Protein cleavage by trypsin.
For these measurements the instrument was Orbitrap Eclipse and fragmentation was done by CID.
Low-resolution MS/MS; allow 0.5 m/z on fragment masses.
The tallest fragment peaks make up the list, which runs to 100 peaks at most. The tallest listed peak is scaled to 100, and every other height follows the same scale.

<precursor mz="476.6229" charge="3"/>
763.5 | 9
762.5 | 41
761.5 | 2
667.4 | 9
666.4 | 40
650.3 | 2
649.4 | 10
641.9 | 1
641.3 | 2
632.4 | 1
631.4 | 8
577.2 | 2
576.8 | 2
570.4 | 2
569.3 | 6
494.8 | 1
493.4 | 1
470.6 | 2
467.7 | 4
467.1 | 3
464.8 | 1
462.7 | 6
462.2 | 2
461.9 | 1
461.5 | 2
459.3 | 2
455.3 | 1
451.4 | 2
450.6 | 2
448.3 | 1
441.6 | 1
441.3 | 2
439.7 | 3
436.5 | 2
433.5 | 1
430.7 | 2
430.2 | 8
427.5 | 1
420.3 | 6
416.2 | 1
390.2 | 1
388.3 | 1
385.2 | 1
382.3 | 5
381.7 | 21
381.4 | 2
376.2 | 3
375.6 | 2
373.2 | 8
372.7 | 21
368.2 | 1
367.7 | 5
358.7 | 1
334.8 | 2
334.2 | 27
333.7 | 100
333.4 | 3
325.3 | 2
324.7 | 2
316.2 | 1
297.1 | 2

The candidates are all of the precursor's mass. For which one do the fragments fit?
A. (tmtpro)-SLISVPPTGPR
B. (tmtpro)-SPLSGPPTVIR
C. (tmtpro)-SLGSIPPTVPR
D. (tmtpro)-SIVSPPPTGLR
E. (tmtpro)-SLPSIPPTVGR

Option C.

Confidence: secure, 98%
Peak annotations: 569.3 (y5); 666.4 (y6); 333.7 (y6++); 462.2 (y9++); 649.4 (b4); 762.5 (b5); 430.2 (b6++); 631.4 (b4-H2O); 372.7 (b5-H2O++); 570.4 (y5 isotope); 632.4 (b4-H2O isotope); 650.3 (b4 isotope); 667.4 (y6 isotope); 763.5 (b5 isotope)